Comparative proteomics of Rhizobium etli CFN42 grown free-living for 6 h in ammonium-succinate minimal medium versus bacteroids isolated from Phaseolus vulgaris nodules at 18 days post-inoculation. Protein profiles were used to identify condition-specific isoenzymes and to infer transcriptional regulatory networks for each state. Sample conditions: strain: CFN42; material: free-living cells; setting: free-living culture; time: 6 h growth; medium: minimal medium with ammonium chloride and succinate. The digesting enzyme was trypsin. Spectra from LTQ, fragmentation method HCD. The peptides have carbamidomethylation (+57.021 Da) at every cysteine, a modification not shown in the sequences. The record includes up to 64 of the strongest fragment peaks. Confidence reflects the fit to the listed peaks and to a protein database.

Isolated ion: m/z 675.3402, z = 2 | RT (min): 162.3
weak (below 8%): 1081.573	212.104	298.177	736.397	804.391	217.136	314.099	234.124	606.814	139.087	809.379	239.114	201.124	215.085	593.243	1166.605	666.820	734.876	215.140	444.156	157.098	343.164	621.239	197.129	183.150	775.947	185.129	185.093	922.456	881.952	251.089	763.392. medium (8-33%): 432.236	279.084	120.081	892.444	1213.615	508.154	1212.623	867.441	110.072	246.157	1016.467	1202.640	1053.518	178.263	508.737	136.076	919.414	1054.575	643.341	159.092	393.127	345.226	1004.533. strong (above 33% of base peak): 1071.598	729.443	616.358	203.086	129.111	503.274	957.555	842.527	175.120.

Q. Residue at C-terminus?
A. Arginine (R)

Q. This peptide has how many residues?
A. 11 residues long.

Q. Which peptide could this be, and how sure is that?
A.
1. M(+15.99)MNDLLLAWAR, very likely, 95%

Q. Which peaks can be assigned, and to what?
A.
175.120  y1
246.157  y2
432.236  y3
503.274  y4
616.358  y5
729.443  y6
842.527  y7
957.555  y8
1071.598  y9
1202.640  y10
279.084  b2
393.127  b3
508.154  b4
621.239  b5
1054.575  y9-NH3
215.085  b2-CH4SO
444.156  b4-CH4SO
251.089  a2
593.243  a5
643.341  parent-CH4SO++
185.129  internal LA
343.164  internal NDL
159.092  W immonium

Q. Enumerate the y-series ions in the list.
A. y1, y2, y3, y4, y5, y6, y7, y8, y9 and y10.

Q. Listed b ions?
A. b2, b3, b4 and b5.

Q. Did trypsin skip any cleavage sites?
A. None present.

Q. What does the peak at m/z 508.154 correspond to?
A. m/z 508.154 is labelled b4, which refers to the first 4 residues (MMND), charge 1+.